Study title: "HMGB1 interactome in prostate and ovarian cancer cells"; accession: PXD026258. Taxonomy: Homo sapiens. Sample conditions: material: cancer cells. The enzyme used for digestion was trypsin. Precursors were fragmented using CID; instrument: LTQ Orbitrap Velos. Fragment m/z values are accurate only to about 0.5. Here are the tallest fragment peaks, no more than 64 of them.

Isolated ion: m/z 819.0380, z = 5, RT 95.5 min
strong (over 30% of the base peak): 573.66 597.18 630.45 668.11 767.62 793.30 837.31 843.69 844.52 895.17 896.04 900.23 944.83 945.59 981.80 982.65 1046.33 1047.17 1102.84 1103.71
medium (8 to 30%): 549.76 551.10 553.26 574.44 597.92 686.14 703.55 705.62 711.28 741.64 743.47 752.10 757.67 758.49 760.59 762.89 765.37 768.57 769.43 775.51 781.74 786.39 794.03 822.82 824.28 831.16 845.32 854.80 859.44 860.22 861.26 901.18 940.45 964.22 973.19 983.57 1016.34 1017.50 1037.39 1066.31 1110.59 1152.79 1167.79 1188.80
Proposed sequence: KGNYAERVGAGAPVYLAAVLEYLTAEILELAGNAARDNK
Probability: 90%
Mods: none
Calculated monoisotopic mass: 4090.1487 Da
Precursor error: +1.2 ppm
Share of listed intensity explained: 24%
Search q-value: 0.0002
Precursor neutral mass: 4090.154 Da
Residues whose order the peaks leave open: K1-G11, A12-V14, L16-A17, E21-L23, T24-K39
Ion assignments: 686.14 b14++ | 767.62 b15++ | 843.69 y16++ | 859.44 b17++ | 895.17 b18++ | 944.83 b19++ | 1046.33 y19++ | 1102.84 y20++ | 1103.71 b11+